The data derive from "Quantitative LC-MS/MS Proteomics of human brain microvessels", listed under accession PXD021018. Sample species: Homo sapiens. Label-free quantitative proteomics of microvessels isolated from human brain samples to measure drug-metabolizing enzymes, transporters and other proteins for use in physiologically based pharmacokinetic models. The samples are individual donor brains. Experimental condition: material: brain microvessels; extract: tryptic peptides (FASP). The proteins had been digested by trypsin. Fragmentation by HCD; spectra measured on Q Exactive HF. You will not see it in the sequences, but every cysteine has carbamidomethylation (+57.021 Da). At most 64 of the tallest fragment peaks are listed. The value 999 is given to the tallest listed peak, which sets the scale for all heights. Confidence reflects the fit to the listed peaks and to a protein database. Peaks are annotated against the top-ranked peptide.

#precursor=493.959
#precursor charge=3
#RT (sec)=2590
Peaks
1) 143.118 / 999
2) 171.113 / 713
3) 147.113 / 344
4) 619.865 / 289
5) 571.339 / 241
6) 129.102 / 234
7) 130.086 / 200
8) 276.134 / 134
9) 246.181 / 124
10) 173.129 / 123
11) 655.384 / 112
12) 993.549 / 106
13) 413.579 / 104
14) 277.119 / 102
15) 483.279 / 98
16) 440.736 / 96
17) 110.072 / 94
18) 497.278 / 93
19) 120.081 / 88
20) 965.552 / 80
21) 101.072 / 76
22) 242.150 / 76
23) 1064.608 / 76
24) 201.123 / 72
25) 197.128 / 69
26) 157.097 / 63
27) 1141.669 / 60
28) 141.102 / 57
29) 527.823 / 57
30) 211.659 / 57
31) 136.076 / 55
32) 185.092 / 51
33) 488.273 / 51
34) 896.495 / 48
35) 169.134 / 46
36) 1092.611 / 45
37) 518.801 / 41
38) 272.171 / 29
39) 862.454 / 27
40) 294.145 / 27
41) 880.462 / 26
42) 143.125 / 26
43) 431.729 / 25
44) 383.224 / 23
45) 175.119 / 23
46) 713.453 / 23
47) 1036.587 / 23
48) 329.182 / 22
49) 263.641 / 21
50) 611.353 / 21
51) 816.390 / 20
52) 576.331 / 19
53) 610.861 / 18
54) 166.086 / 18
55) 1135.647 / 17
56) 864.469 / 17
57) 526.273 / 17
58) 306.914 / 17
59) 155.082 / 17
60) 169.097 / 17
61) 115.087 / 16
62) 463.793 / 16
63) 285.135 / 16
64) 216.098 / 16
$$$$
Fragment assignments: 147.113 -> y1, 246.181 -> y2, 713.453 -> y7, 463.793 -> y9 2+, 527.823 -> y10 2+, 1141.669 -> y11, 571.339 -> y11 2+, 619.865 -> y12 2+, 413.579 -> y12 3+, 655.384 -> y13 2+, 171.113 -> b2, 242.150 -> b3, 864.469 -> b9, 129.102 -> y1-H2O, 130.086 -> y1-NH3, 610.861 -> y12-H2O 2+, 611.353 -> y12-NH3 2+, 143.118 -> a2, 141.102 -> int(AP-CO), 155.082 -> int(PG), 157.097 -> int(PS-CO), 169.097 -> int(AP), 173.129 -> int(LS-CO), 185.092 -> int(PS), 201.123 -> int(LS), 216.098 -> int(SQ), 526.273 -> int(PSQGR), 101.072 -> immonium Q
Possible peptides:
1. GLAPSQGRPGLSLVK [99%]
Chemical formula: C65H114N20O19
Explained intensity: 70%
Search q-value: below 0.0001